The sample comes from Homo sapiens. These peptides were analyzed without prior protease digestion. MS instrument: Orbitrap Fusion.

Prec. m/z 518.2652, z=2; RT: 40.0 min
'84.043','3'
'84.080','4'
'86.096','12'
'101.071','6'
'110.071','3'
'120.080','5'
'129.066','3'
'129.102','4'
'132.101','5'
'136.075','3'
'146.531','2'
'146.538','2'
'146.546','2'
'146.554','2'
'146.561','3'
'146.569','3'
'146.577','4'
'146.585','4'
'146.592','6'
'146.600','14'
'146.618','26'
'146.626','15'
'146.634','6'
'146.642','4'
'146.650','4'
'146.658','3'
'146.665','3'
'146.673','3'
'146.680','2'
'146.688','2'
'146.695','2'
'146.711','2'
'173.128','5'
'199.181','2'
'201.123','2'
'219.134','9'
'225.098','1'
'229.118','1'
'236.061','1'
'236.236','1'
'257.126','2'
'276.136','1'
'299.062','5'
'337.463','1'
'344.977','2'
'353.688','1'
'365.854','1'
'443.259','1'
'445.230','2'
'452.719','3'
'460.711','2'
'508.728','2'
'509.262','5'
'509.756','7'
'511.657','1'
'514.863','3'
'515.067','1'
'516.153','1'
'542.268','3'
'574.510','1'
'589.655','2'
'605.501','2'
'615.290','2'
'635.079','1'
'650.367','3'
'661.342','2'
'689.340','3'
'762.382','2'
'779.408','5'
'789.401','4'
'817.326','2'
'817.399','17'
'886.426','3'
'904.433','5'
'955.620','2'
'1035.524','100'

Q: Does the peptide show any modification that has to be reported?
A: None.

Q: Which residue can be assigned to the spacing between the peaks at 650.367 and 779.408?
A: The spacing comes out at 129.041. That corresponds to glutamate (E), residue mass 129.043.

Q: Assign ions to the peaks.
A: imm. E-H2O (84.043); imm. L/I (86.096); a(2) (101.071); imm. F (120.080); b(2) (129.066); y(1) (132.101); y(2)-H2O (201.123); y(2) (219.134); b(3) (257.126); y(7)-H2O++ (445.230); b(8)++ (452.719); prec-H2O++ (509.262); prec-NH3++ (509.756); b(5) (542.268); y(5) (650.367); a(6) (661.342); b(6) (689.340); y(6)-NH3 (762.382); y(6) (779.408); a(7) (789.401); b(7) (817.399); b(8)-H2O (886.426); b(8) (904.433); prec (1035.524)

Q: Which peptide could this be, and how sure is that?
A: AGQERFQSL
Assignment confidence: 99%